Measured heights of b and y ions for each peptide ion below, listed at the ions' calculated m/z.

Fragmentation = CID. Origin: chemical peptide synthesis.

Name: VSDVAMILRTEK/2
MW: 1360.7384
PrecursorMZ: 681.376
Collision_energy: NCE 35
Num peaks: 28
276.155 3 y2+
302.135 28 b3+
377.203 14 y3+
380.240 2 y6++
401.203 6 b4+
445.760 7 y7++
472.240 17 b5+
481.279 15 y8++
493.279 3 b9++
530.813 90 y9++
533.304 48 y4+
543.802 4 b10++
588.326 42 y10++
603.281 24 b6+
608.324 15 b11++
631.842 53 y11++
646.388 89 y5+
716.365 15 b7+
759.472 57 y6+
829.449 10 b8+
890.513 96 y7+
961.550 100 y8+
985.550 33 b9+
1060.618 12 y9+
1086.598 11 b10+
1175.645 9 y10+
1215.640 46 b11+
1262.677 3 y11+

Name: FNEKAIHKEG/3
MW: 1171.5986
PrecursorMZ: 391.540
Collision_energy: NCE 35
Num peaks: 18
205.082 1 y2+
235.622 13 y4++
262.119 15 b2+
292.164 4 y5++
327.682 5 y6++
333.177 11 y3+
352.192 2 b6++
420.722 2 b7++
456.251 39 y8++
470.236 25 y4+
484.769 5 b8++
513.272 100 y9++
519.256 11 b4+
549.291 3 b9++
583.320 4 y5+
590.293 5 b5+
654.357 6 y6+
703.377 2 b6+

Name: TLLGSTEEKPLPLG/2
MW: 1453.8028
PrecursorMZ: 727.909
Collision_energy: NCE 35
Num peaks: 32
215.139 4 b2+
286.176 41 y3+
328.223 8 b3+
377.229 1 y7++
385.245 5 b4+
399.260 4 y4+
441.750 6 y8++
472.277 4 b5+
480.256 2 b9++
492.274 2 y9++
496.313 16 y5+
528.782 11 b10++
535.790 3 y10++
564.301 2 y11++
573.324 4 b6+
585.324 7 b11++
620.843 88 y12++
624.408 28 y6+
633.851 27 b12++
677.385 6 y13++
690.393 68 b13++
702.367 22 b7+
753.451 34 y7+
831.409 14 b8+
882.493 23 y8+
959.504 14 b9+
983.541 22 y9+
1056.557 4 b10+
1070.573 14 y10+
1127.594 45 y11+
1169.641 100 b11+
1240.678 13 y12+